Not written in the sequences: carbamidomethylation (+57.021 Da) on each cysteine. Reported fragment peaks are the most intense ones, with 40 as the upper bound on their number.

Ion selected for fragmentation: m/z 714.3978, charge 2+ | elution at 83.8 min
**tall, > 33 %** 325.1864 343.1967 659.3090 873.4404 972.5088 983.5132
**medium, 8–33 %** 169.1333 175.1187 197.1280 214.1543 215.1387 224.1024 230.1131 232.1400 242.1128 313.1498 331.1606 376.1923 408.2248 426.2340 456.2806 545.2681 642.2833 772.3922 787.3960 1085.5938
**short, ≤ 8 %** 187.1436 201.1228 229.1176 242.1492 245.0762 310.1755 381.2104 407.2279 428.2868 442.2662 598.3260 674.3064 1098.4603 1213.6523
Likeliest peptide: LTQIVTLPGESNR, probability 0.99
Modifications: none
Elemental formula: C61H106N18O21
Precursor error: +2.1 ppm
Matched intensity: 69%
Bond coverage: 8 of 12
Source protein: Flavin reductase like domain-containing protein (SPO3056, Q5LNZ6)
Protein positions: 138-150
Taxon: Ruegeria pomeroyi
Residues whose order the peaks leave open: L1-T2, P8-E10, S11-N12
Explained peaks:
175.1187 → y1
187.1436 → a2
197.1280 → b2-H2O
201.1228 → internal VT
214.1543 → internal QI-CO
215.1387 → b2
230.1131 → internal TQ
242.1492 → internal QI
325.1864 → b3-H2O
343.1967 → b3
376.1923 → y3
428.2868 → a4
442.2662 → internal TQIV
456.2806 → b4
598.3260 → y11-H2O^2+
642.2833 → y6-NH3
659.3090 → y6
772.3922 → y7
873.4404 → y8
972.5088 → y9
1085.5938 → y10
1213.6523 → y11

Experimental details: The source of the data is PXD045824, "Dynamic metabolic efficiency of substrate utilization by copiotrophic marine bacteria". Species in the dataset: Alteromonas macleodii and Ruegeria pomeroyi DSS-3. Conditions of this sample: strain: DSS-3; material: cells; medium: acetate. Digestion: trypsin. The instrument was Orbitrap Fusion.